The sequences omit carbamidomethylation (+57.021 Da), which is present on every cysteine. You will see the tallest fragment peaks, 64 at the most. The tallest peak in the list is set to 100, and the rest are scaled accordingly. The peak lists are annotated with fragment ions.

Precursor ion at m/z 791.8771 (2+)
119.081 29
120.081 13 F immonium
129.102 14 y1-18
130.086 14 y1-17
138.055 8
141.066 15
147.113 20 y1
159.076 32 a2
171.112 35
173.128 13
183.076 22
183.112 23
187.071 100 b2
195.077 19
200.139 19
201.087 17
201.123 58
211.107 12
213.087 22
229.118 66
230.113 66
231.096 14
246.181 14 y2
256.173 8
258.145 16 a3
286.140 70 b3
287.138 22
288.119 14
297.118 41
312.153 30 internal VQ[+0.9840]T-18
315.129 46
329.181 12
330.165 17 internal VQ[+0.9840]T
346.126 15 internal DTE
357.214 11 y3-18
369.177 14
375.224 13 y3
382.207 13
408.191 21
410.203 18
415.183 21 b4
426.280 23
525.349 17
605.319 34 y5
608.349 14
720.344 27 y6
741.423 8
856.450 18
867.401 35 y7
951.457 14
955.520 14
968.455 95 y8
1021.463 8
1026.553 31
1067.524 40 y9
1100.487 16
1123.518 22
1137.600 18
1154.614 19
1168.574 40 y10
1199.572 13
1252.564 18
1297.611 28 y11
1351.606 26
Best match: GEVQ[+0.9840]TVTFDTEEVK (very high, 99%)
Chemical formula: C68H107N15O28
Matched intensity: 43%
Bond coverage: 11 of 13
Species: Homo sapiens
Neutral mass: 1581.740 Da

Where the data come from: Species of origin: Homo sapiens. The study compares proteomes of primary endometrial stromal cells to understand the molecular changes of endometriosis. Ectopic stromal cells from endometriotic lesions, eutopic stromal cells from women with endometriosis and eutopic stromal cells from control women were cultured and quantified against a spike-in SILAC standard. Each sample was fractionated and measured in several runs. Conditions of this sample: method: SILAC spike-in standard, Q Exactive LC-MS/MS. Proteolytic enzyme: trypsin. Spectra were acquired by HCD fragmentation.